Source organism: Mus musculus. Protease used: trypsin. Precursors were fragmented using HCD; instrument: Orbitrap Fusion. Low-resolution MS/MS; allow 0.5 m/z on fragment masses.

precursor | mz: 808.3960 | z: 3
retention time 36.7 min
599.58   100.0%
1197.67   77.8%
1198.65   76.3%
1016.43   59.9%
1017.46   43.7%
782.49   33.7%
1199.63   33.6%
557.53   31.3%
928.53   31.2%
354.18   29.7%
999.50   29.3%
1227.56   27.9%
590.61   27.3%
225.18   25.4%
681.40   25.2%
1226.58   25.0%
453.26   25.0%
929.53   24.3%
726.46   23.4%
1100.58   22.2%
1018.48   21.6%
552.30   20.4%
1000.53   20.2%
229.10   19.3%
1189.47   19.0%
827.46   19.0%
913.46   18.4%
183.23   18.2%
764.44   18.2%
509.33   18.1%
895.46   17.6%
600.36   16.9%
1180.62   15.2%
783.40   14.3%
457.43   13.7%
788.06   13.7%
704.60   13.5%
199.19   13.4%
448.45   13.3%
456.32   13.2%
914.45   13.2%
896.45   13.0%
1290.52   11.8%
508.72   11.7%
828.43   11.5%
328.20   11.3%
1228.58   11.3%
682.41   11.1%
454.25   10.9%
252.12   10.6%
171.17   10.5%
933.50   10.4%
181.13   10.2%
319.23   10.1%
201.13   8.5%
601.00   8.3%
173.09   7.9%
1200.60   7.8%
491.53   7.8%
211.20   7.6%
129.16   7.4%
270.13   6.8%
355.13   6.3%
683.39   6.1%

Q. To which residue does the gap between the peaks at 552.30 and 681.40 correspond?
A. The distance between the peaks is 129.10, which fits the residue mass of glutamate (E), 129.04.

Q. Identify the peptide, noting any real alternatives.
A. SHEVVETMCPLPTATTGNVHTAK
Reliability: very strong

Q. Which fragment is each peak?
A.
| m/z | ion |
|---|---|
| 319.23 | y(3) |
| 456.32 | y(4) |
| 726.46 | y(7) |
| 827.46 | y(8) |
| 928.53 | y(9) |
| 999.50 | y(10) |
| 1100.58 | y(11) |
| 1197.67 | y(12) |
| 599.58 | y(12)++ |
| 704.60 | y(14)++ |
| 225.18 | b(2) |
| 354.18 | b(3) |
| 453.26 | b(4) |
| 552.30 | b(5) |
| 681.40 | b(6) |
| 782.49 | b(7) |
| 913.46 | b(8) |
| 457.43 | b(8)++ |
| 1016.43 | b(9) |
| 508.72 | b(9)++ |
| 557.53 | b(10)++ |
| 1226.58 | b(11) |
| 129.16 | y(1)-H2O |
| 201.13 | y(2)-NH3 |
| 1180.62 | y(12)-NH3 |
| 764.44 | b(7)-H2O |
| 895.46 | b(8)-H2O |
| 355.13 | b(3) iso1 |
| 682.41 | b(6) iso1 |
| 783.40 | b(7) iso1 |
| 828.43 | y(8) iso1 |
| 896.45 | b(8)-H2O iso1 |
| 914.45 | b(8) iso1 |
| 1000.53 | y(10) iso1 |
| 1017.46 | b(9) iso1 |

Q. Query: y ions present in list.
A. y3, y4, y7, y8, y9, y10, y11, y12 and y14.

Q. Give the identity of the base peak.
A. The peak at m/z 599.58 is assigned to y(12)++, which represents the last 12 residues (PTATTGNVHTAK), charge 2+.

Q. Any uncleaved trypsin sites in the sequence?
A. No site was missed.

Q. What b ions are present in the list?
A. b2, b3, b4, b5, b6, b7, b8, b9, b10 and b11.